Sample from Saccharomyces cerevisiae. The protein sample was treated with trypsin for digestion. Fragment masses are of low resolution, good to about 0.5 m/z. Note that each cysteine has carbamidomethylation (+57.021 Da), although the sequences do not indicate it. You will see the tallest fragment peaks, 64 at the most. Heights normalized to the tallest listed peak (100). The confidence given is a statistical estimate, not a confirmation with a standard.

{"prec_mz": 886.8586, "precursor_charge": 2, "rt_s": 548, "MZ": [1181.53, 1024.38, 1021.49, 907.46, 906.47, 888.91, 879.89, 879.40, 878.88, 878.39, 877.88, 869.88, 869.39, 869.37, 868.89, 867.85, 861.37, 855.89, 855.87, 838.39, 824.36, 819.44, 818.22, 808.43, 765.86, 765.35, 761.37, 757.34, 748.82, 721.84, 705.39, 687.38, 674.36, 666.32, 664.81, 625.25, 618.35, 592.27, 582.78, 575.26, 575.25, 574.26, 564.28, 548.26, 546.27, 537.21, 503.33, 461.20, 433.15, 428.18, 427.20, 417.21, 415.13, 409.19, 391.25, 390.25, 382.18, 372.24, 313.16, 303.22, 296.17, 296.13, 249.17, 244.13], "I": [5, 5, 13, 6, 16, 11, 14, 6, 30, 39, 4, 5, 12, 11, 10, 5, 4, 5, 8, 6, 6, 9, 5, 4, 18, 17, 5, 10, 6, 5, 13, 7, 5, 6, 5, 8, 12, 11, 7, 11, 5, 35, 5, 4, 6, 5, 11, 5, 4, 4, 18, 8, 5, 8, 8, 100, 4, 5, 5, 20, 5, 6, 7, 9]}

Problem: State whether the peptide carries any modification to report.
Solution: Negative.

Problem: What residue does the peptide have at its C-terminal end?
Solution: Arginine, symbol R.

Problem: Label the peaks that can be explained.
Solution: y(2) +QR at 303.22; y(3) +S at 390.25; y(4) +I at 503.33; y(5) +D at 618.35; y(6) +S at 705.39; y(7) +N at 819.44; y(8) +S at 906.47; y(9) +D at 1021.49; y(10) +C at 1181.53; y(11)²⁺ +F at 664.81; y(12)²⁺ +N at 721.84; y(13)²⁺ +S at 765.35; b(2) +EN at 244.13; b(5) +SNF at 592.27; y(3)-H2O at 372.24; y(6)-H2O at 687.38; b(3)-H2O at 313.16; b(4)-H2O at 427.20; b(5)-H2O at 574.26; a(4) at 417.21; a(5) at 564.28; prec-H2O²⁺ at 877.88; y(3) M+1 at 391.25; y(8) M+1 at 907.46

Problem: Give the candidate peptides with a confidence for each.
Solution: ENSNFCDSNSDISQR
Assignment confidence: 99%

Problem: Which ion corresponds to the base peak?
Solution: Assignment for m/z 390.25: y(3), i.e. the last 3 residues (SQR), charge 1+.

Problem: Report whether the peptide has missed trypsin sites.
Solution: None present.

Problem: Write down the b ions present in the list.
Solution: b2 and b5.